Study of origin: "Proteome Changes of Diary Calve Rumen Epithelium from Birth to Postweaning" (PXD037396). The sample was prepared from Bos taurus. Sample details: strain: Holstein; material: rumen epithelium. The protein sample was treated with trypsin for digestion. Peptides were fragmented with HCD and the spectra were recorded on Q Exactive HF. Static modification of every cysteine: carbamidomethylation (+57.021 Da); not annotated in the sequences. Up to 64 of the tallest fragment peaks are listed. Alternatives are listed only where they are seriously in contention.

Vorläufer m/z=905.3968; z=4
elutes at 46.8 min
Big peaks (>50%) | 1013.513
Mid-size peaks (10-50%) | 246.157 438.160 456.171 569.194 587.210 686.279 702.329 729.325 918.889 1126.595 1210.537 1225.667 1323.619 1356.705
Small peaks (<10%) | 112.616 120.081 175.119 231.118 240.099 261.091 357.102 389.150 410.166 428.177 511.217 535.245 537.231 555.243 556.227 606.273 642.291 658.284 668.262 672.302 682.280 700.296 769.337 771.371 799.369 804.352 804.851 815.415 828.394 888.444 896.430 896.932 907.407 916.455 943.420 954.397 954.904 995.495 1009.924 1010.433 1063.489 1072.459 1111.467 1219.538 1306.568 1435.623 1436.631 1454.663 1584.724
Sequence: FLDEHPGGEEVLMEQAGGDATESFEDVGHSSDAR
How sure: near certain, 99%
Alternative assignments: -
Elemental formula: C151H224N42O60S
Error: +2.5 ppm
Matched intensity: 32%
Backbone bonds with an ion: 19 of 33
Protein: Cytochrome b5 type B (CYB5B, A0ABI0P008)
Neutral mass: 3617.558 Da
What each peak is:
- y(1) +R, 175.119
- y(2) +A, 246.157
- y(5) +SSD, 535.245
- y(6) +H, 672.302
- y(7) +G, 729.325
- y(8) +V, 828.394
- y(9) +D, 943.420
- y(10) +E, 1072.459
- y(11) +F, 1219.538
- y(12) +S, 1306.568
- y(13) +E, 1435.623
- y(15)++ +AT, 804.352
- y(18)++ +GGD, 918.889
- y(19)++ +A, 954.397
- b(5), 642.291
- b(10), 1111.467
- b(10)++, 556.227
- b(11) +V, 1210.537
- b(12) +L, 1323.619
- b(13) +M, 1454.663
- y(20)-NH3++, 1009.924
- b(13)-H2O, 1436.631
- internal MEQ, 389.150
- F immonium, 120.081
- y(15)++ M+1, 804.851
- y(19)++ M+1, 954.904
- y(20)-NH3++ M+1, 1010.433